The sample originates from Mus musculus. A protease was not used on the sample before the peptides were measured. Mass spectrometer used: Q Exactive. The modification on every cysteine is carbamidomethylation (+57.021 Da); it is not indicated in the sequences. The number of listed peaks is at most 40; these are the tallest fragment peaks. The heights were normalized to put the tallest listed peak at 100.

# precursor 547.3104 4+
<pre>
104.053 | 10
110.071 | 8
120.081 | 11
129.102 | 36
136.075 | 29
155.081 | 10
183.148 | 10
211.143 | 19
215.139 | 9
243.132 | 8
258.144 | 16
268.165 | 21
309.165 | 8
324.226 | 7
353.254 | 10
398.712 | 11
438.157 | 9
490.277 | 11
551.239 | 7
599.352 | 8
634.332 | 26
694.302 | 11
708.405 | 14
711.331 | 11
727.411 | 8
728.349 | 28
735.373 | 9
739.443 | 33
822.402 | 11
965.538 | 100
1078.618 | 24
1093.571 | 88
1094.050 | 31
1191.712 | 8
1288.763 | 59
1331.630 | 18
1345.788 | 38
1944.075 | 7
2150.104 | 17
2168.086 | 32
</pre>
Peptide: LEKDNQLGPLLPEPKQKPAA (good)
Molecular formula: C98H164N26O30; Precursor mass error: +0.8 ppm; Bonds covered: 9 of 19; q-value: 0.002; Protein match: Proline-rich acidic protein 1 (Prap1, Q80XD8); Taxon: Mus musculus; Observed mass: 2185.212 Da; Order not fixed by the main ion series: L1-E2, K3-Q6, P12-E13, P14-K17, P18-A20
Ions assigned: internal-GP (155.081) | internal-PL-CO (183.148) | internal-PL (211.143) | a2 (215.139) | b2 (243.132) | y3 (258.144) | internal-LGP (268.165) | internal-PLL (324.226) | internal-PEPKQK (708.405) | b6-NH3 (711.331) | b6 (728.349) | y7 (739.443) | y9 (965.538) | y10 (1078.618) | y11 (1191.712) | y12 (1288.763) | y13 (1345.788) | y18 (1944.075)